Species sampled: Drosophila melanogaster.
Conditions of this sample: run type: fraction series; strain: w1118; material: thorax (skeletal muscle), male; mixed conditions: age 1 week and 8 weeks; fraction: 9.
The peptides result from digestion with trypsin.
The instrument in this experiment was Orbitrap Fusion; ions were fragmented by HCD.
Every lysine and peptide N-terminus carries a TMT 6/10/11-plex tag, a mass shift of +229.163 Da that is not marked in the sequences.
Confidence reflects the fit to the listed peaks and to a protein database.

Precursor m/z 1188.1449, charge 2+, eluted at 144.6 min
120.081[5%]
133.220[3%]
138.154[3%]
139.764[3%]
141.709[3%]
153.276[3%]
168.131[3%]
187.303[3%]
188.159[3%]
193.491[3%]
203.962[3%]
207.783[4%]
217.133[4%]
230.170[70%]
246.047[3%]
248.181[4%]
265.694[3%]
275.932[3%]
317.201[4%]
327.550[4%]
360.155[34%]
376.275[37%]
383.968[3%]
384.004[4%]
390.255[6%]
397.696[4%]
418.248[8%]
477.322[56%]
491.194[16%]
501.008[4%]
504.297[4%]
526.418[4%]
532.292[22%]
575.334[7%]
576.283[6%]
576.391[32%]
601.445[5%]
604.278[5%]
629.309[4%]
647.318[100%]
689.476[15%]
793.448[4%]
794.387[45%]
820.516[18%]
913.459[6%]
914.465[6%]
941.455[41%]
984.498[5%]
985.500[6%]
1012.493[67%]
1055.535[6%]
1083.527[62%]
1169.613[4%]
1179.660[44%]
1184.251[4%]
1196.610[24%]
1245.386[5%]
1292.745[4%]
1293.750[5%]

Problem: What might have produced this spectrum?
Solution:
- STNDFFAALPFDMLVTK: 0.99

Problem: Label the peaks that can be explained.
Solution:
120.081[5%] imm(F)
133.220[3%] ?
138.154[3%] ?
139.764[3%] ?
141.709[3%] ?
153.276[3%] ?
168.131[3%] ?
187.303[3%] ?
188.159[3%] ?
193.491[3%] ?
203.962[3%] ?
207.783[4%] ?
217.133[4%] ?
230.170[70%] cleaved tag
246.047[3%] ?
248.181[4%] ?
265.694[3%] ?
275.932[3%] ?
317.201[4%] b1
327.550[4%] ?
360.155[34%] int. PFD
376.275[37%] y1
383.968[3%] ?
384.004[4%] ?
390.255[6%] a2
397.696[4%] ?
418.248[8%] b2
477.322[56%] y2
491.194[16%] int. PFDM
501.008[4%] ?
504.297[4%] a3
526.418[4%] ?
532.292[22%] b3
575.334[7%] ?
576.283[6%] ?
576.391[32%] y3
601.445[5%] ?
604.278[5%] int. PFDML
629.309[4%] b4-H2O
647.318[100%] b4
689.476[15%] y4
793.448[4%] ?
794.387[45%] b5
820.516[18%] y5
913.459[6%] a6
914.465[6%] a6 isotope
941.455[41%] b6
984.498[5%] a7
985.500[6%] a7 isotope
1012.493[67%] b7
1055.535[6%] a8
1083.527[62%] b8
1169.613[4%] ?
1179.660[44%] y8
1184.251[4%] ?
1196.610[24%] b9
1245.386[5%] ?
1292.745[4%] y9
1293.750[5%] y9 isotope